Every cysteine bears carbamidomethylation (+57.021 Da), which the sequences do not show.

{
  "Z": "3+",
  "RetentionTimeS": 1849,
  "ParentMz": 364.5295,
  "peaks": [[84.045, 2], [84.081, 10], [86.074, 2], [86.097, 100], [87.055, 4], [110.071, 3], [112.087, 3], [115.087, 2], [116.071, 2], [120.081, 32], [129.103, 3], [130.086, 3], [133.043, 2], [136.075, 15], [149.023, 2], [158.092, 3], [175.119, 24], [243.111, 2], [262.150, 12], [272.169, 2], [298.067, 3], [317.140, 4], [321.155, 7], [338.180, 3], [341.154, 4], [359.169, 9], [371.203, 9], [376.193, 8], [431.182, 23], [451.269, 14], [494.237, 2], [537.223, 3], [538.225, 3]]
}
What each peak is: 175.119 y1 | 338.180 y2 | 451.269 y3 | 317.140 b2 | 431.182 b3 | 158.092 y1-17 | 321.155 y2-17 | 133.043 a1 | 86.097 imm(L/I) | 87.055 imm(N) | 112.087 imm(R-17) | 136.075 imm(Y)
Potential peptides:
1. CRNPLIYR 95%
Mods: only the fixed ones
Molecular formula: C47H78N16O12S
Precursor mass error: -3.6 ppm
Share of listed intensity explained: 63%
Backbone bonds with an ion: 5 of 7
Residues the ladder does not order: C1-R2, P4-L5

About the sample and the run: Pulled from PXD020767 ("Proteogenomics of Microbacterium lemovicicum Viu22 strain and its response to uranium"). The origin of the sample is Microbacterium sp. LEw-1055. Sample details: strain: Viu22. The peptides come from proteins digested with trypsin. The peptides were measured on Q Exactive HF.